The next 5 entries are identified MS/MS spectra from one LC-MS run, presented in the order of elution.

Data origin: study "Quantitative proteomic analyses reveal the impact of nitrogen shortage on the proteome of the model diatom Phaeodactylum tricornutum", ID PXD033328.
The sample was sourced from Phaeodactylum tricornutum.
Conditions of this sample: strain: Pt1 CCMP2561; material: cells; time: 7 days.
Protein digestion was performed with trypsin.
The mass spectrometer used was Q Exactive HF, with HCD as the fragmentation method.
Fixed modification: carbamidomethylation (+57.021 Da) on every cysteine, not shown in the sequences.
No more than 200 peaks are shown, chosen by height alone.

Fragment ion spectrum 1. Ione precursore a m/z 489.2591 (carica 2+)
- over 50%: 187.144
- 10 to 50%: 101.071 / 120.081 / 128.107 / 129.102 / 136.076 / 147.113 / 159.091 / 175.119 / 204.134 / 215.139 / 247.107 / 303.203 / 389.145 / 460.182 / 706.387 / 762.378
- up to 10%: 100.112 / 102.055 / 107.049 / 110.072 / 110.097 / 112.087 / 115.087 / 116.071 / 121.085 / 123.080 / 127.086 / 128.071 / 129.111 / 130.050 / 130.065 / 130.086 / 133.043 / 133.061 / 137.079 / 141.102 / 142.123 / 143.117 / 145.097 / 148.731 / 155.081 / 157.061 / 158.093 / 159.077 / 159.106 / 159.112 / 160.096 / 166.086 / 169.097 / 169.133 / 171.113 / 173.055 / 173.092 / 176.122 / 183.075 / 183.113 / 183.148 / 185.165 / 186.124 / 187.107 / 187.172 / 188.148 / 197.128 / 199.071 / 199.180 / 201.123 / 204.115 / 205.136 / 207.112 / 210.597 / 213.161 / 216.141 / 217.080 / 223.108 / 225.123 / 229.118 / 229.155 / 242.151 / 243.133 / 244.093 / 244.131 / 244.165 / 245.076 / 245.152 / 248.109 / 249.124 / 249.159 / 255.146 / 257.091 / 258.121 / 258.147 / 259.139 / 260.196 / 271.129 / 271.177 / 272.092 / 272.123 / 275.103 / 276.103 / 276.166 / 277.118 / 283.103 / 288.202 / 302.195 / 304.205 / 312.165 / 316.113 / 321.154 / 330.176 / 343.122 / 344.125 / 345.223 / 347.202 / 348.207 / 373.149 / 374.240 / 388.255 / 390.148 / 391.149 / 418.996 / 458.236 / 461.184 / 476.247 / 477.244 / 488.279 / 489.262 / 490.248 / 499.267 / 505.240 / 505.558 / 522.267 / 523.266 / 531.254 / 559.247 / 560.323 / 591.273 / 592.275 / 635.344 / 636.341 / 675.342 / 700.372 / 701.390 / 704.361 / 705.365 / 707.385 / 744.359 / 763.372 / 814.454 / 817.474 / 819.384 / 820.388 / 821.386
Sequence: TISDWAVGK isolated at M+1
How sure: very strong, 99%
Explained peaks:
| m/z | ion |
|---|---|
| 129.102 | y1-H2O |
| 130.086 | y1-NH3 |
| 147.113 | y1 |
| 159.091 | imm W |
| 160.096 | imm W isotope |
| 186.124 | y2-H2O |
| 187.107 | y2-NH3 |
| 187.144 | a2 |
| 188.148 | a2 isotope |
| 197.128 | b2-H2O |
| 204.134 | y2 |
| 205.136 | y2 isotope |
| 215.139 | b2 |
| 216.141 | b2 isotope |
| 303.203 | y3 |
| 304.205 | y3 isotope |
| 373.149 | int(DWA) |
| 374.240 | y4 |
| 389.145 | int(SDW) |
| 390.148 | int(SDW) isotope |
| 391.149 | int(SDW) 2nd isotope |
| 460.182 | int(SDWA) |
| 461.184 | int(SDWA) isotope |
| 560.323 | y5 |
| 675.342 | y6 |
| 762.378 | y7 |

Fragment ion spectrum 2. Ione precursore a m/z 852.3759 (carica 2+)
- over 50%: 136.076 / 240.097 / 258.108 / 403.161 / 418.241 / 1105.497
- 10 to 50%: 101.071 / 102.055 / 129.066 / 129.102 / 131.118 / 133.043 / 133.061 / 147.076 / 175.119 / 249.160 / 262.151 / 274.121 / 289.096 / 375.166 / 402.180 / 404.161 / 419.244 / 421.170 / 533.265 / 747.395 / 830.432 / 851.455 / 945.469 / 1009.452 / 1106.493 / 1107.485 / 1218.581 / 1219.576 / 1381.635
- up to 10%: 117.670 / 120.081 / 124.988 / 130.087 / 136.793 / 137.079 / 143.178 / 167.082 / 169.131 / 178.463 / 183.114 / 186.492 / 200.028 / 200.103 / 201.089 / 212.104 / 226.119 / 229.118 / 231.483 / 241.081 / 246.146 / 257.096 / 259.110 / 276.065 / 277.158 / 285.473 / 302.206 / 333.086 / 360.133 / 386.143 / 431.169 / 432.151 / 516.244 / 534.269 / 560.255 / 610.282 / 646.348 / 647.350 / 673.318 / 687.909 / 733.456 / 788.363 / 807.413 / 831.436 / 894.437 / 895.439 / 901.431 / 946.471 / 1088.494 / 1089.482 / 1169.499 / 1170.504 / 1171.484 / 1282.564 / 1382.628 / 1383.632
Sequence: EQYLCDM[+15.9949]TIDGVSR isolated at M+1
How sure: very strong, 99%
Explained peaks:
| m/z | ion |
|---|---|
| 101.071 | imm Q |
| 102.055 | a1 |
| 133.043 | imm C(cam) |
| 136.076 | imm Y |
| 137.079 | imm Y isotope |
| 175.119 | y1 |
| 229.118 | int(ID) |
| 240.097 | b2-H2O |
| 241.081 | b2-NH3 |
| 258.108 | b2 |
| 259.110 | b2 isotope |
| 262.151 | y2 |
| 274.121 | int(LC) |
| 276.065 | int(CD) |
| 403.161 | b3-H2O |
| 404.161 | b3-H2O isotope |
| 418.241 | y4 |
| 419.244 | y4 isotope |
| 421.170 | b3 |
| 516.244 | b4-H2O |
| 533.265 | y5 |
| 534.269 | y5 isotope |
| 646.348 | y6 |
| 647.350 | y6 isotope |
| 747.395 | y7 |
| 830.432 | y8-CH4SO |
| 831.436 | y8-CH4SO isotope |
| 894.437 | y8 |
| 895.439 | y8 isotope |
| 945.469 | y9-CH4SO |
| 946.471 | y9-CH4SO isotope |
| 1009.452 | y9 |
| 1105.497 | y10-CH4SO |
| 1106.493 | y10-CH4SO isotope |
| 1169.499 | y10 |
| 1170.504 | b9 |
| 1218.581 | y11-CH4SO |
| 1219.576 | y11-CH4SO isotope |
| 1282.564 | y11 |
| 1381.635 | y12-CH4SO |
| 1382.628 | y12-CH4SO isotope |
| 1383.632 | y12-CH4SO 2nd isotope |

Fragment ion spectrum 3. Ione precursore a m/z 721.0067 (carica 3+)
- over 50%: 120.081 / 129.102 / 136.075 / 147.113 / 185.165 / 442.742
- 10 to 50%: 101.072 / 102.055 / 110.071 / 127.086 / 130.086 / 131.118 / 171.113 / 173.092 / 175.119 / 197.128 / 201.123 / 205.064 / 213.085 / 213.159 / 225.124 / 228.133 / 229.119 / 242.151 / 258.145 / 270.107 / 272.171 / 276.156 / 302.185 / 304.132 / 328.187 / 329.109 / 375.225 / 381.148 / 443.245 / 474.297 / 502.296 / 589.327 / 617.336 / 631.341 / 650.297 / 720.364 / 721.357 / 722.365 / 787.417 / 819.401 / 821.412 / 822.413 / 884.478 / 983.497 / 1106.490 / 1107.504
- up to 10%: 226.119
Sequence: IQCTFVM[+15.9949]GVNNSSDDVVEK isolated at M+3
How sure: strong, 90%
Explained peaks:
| m/z | ion |
|---|---|
| 101.072 | imm Q |
| 102.055 | imm E |
| 120.081 | imm F |
| 129.102 | y1-H2O |
| 130.086 | y1-NH3 |
| 147.113 | y1 |
| 225.124 | b2-NH3 |
| 242.151 | b2 |
| 258.145 | y2-H2O |
| 276.156 | y2 |
| 304.132 | int(VM[+15.9949]G) |
| 328.187 | int(VVE) |
| 375.225 | y3 |
| 474.297 | y4 |
| 589.327 | y5 |
| 650.297 | b5 |
| 1106.490 | y10 |

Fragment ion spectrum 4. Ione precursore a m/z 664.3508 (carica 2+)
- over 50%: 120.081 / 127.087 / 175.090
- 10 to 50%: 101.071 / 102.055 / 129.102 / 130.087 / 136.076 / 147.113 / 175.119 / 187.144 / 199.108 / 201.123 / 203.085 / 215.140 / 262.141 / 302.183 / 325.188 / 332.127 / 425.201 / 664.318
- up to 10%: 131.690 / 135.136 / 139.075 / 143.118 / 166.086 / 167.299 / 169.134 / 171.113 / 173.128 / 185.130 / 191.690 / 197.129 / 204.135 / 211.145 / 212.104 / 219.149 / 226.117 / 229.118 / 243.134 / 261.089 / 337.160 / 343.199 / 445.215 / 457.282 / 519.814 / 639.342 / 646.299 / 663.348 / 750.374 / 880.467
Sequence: AMELLQTIYDK isolated at M+3
How sure: very strong, 99%
Explained peaks:
| m/z | ion |
|---|---|
| 101.071 | imm Q |
| 102.055 | imm E |
| 129.102 | y1-H2O |
| 130.087 | y1-NH3 |
| 136.076 | imm Y |
| 147.113 | y1 |
| 175.090 | a2 |
| 203.085 | b2 |
| 262.141 | y2 |
| 325.188 | int(LQT-H2O) |
| 332.127 | b3 |
| 343.199 | int(LQT) |
| 425.201 | y3 |
| 445.215 | b4 |
| 639.342 | y5 |
| 750.374 | y6-NH3 |
| 880.467 | y7 |

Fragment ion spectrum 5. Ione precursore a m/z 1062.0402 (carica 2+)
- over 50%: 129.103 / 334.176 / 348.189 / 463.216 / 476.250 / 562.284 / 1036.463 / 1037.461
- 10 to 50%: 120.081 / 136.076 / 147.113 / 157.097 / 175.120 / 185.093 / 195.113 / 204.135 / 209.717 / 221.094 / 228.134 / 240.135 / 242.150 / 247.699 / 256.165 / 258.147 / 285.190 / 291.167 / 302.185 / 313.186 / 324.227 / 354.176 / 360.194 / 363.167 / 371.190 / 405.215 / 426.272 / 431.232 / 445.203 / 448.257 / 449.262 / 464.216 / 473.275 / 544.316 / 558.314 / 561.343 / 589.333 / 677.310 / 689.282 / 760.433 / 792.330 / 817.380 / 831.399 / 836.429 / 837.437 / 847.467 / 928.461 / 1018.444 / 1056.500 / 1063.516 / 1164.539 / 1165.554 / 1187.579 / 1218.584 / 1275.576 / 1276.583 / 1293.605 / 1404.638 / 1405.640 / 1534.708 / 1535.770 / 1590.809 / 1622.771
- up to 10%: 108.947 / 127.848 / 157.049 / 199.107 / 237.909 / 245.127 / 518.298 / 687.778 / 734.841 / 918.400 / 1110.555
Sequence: YGLAALLQEKPFDDVN[+0.9840]GSGK
How sure: very strong, 99%
Explained peaks:
| m/z | ion |
|---|---|
| 120.081 | imm F |
| 129.103 | y1-H2O |
| 136.076 | imm Y |
| 147.113 | y1 |
| 204.135 | y2 |
| 221.094 | b2 |
| 240.135 | int(EK-H2O) |
| 242.150 | int(LQ) |
| 245.127 | int(PF) |
| 256.165 | int(LAA) |
| 258.147 | int(EK) |
| 291.167 | y3 |
| 313.186 | int(GLAA) |
| 334.176 | b3 |
| 348.189 | y4 |
| 371.190 | int(LQE) |
| 405.215 | b4 |
| 426.272 | int(ALLQ) |
| 445.203 | y5-H2O |
| 448.257 | a5 |
| 449.262 | a5 isotope |
| 463.216 | y5 |
| 464.216 | y5 isotope |
| 476.250 | b5 |
| 544.316 | b10(2+) |
| 561.343 | a6 |
| 562.284 | y6 |
| 589.333 | b6 |
| 677.310 | y7 |
| 689.282 | int(PFDDVN[+0.9840]) |
| 792.330 | y8 |
| 1018.444 | y10-H2O |
| 1036.463 | y10 |
| 1037.461 | y10 isotope |
| 1164.539 | y11 |
| 1275.576 | y12-H2O |
| 1276.583 | y12-H2O isotope |
| 1293.605 | y12 |
| 1404.638 | y13-NH3 |
| 1405.640 | y13-NH3 isotope |